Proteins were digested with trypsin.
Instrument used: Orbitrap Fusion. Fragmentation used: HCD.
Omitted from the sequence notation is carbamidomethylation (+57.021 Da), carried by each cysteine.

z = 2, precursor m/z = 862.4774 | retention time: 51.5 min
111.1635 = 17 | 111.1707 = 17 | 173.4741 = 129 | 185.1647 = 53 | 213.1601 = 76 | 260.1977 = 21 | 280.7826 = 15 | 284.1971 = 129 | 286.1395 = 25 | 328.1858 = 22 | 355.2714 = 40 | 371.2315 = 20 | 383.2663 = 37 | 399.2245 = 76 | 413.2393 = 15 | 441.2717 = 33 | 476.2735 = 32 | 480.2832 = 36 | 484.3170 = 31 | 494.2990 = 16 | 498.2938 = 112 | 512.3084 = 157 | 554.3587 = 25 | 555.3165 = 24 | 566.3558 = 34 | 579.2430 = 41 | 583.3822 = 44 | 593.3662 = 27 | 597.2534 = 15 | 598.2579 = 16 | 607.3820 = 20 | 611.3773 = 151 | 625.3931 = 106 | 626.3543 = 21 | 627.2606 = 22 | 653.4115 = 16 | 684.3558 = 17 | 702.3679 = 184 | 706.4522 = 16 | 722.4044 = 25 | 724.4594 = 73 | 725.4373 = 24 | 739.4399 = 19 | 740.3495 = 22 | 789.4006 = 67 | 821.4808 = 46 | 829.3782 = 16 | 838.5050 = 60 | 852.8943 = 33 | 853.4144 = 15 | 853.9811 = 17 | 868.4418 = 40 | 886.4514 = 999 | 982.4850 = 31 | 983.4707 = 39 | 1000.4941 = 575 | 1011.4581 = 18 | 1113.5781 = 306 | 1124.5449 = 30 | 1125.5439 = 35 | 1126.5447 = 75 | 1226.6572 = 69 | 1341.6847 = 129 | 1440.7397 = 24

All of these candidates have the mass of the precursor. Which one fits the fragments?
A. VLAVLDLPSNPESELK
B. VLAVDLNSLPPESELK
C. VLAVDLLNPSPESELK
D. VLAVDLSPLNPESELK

C; VLAVDLLNPSPESELK. The number of matched b and y ions is 12 for A, 12 for B, 16 for C and 12 for D.

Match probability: 0.99
Peak annotations: 185.1647 a2; 213.1601 b2; 260.1977 y2; 284.1971 b3; 286.1395 AVD internal; 328.1858 VDL internal; 355.2714 a4; 371.2315 y3-H2O; 383.2663 b4; 399.2245 LAVD internal; 441.2717 VDLL internal; 476.2735 y4; 480.2832 b5-H2O; 498.2938 b5; 583.3822 a6; 593.3662 b6-H2O; 611.3773 b6; 627.2606 PSPESE internal; 684.3558 y6-H2O; 702.3679 y6; 706.4522 b7-H2O; 724.4594 b7; 789.4006 y7; 821.4808 b8-NH3; 838.5050 b8; 868.4418 y8-H2O; 886.4514 y8; 982.4850 y9-H2O; 983.4707 y9-NH3; 1000.4941 y9; 1113.5781 y10; 1226.6572 y11; 1341.6847 y12